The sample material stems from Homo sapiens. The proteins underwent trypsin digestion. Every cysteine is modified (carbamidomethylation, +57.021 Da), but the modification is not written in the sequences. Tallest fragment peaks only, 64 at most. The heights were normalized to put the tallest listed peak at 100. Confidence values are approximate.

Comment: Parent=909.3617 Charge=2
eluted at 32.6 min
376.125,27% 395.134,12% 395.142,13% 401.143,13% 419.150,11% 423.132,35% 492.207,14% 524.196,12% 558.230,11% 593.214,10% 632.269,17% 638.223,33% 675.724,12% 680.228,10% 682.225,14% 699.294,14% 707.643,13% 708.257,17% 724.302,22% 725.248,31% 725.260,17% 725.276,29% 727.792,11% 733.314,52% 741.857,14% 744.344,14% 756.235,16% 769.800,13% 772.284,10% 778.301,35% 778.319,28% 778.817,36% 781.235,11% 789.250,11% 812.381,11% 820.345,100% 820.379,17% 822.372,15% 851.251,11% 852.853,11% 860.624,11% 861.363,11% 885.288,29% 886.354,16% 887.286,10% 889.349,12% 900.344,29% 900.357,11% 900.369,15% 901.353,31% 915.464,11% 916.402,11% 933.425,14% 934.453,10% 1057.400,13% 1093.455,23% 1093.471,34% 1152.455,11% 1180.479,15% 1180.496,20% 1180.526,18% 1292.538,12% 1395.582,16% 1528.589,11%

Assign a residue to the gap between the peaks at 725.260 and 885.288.
For a gap of 160.028, the match is cysteine (C) with carbamidomethylation, with residue mass 160.031.

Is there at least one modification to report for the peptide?
Yes. Modification(s): phosphorylation on Y11.

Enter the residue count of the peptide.
14 amino acid residues.

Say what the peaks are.
y4 632.27
y5 733.31
y6 820.35
y7 933.43
y8 1093.47
y9 1180.50
y11 1395.58
y12 2+ 778.32
b3 423.13
b5 638.22
b6 725.26
b7 885.29
y7-NH3 916.40
y12-NH3 2+ 769.80
a3 395.14
precursor-H2O 2+ 900.36
internal CSQ 376.13
y12 2+ isotope 778.82

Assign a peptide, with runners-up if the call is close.
DFCSQSCLSTY(ph)ELK
ID confidence: secure, 99%

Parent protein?
Zinc finger MYM-type protein 4 (ZMYM4, Q5VZL5), residues 415 to 428.